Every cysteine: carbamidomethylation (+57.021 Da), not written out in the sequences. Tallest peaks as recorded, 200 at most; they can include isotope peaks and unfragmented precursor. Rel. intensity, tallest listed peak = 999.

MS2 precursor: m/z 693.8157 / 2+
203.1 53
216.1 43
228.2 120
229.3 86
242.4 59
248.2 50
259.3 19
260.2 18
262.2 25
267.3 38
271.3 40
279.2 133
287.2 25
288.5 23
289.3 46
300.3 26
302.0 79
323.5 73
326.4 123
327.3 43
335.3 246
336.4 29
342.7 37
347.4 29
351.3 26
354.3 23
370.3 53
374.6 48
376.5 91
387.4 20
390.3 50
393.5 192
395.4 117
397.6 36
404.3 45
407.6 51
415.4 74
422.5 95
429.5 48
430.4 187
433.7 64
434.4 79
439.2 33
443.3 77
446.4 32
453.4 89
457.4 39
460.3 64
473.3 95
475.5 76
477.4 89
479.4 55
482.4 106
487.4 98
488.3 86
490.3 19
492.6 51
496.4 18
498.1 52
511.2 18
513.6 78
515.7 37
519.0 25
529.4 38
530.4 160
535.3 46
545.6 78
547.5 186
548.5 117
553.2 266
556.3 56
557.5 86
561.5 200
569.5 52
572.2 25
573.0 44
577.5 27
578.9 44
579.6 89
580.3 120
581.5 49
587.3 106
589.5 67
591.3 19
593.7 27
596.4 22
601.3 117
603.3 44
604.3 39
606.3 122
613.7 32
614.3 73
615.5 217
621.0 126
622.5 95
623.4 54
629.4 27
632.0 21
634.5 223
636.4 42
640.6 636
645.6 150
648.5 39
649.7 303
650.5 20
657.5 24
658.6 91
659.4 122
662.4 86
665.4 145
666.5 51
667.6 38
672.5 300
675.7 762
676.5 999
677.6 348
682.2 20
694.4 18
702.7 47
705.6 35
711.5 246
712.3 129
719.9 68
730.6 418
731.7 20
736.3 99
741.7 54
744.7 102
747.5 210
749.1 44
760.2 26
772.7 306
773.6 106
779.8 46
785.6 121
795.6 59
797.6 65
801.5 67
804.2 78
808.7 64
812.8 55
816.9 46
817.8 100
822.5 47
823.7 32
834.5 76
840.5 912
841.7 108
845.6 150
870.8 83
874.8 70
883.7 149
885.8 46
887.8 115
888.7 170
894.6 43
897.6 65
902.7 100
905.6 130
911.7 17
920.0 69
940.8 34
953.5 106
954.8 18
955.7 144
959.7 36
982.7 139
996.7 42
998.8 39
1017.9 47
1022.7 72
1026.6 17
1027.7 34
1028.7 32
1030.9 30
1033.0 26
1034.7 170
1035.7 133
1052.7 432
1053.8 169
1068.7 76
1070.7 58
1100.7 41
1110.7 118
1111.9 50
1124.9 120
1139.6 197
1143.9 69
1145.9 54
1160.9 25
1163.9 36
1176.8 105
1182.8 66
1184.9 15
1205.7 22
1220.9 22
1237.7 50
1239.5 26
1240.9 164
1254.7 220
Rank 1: NTAFLEASAFSDN
Match probability: 0.99
Modifications: none
Formula: C60H87N15O23
Calculated mass: 1385.6099 Da
Error: +5.0 ppm
Bond coverage: 9 of 12
From protein: RING finger protein 17 (A0A8R2AQT8)
Protein positions: 1688-1700
Protein's organism: Bombyx mori
Measured neutral mass: 1385.617 Da
Order not shown by the fragments: N1-F4
Interpreted peaks: y2 (248.2) | y3 (335.3) | b4 (434.4) | y4 (482.4) | b5-NH3 (530.4) | b5 (547.5) | y6 (640.6) | b6-NH3 (659.4) | b6 (676.5) | b6+i (677.6) | y7 (711.5) | y7+i (712.3) | b7 (747.5) | y8-H2O (822.5) | b8 (834.5) | y8 (840.5) | y8+i (841.7) | b9 (905.6) | y9 (953.5) | b10-H2O (1034.7) | b10-H2O+i (1035.7) | b10 (1052.7) | b10+i (1053.8) | b11 (1139.6) | b12-NH3 (1237.7) | b12 (1254.7)

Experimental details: The biological source of the sample is Bombyx mori. Sample conditions: strain: BmN4; material: cell lysate; extract: anti-Ago3 immunoprecipitate. Protein digestion was performed with trypsin. Fragmentation was carried out by CID, with LTQ Orbitrap Velos as the instrument. Low-resolution MS/MS; allow 0.5 m/z on fragment masses.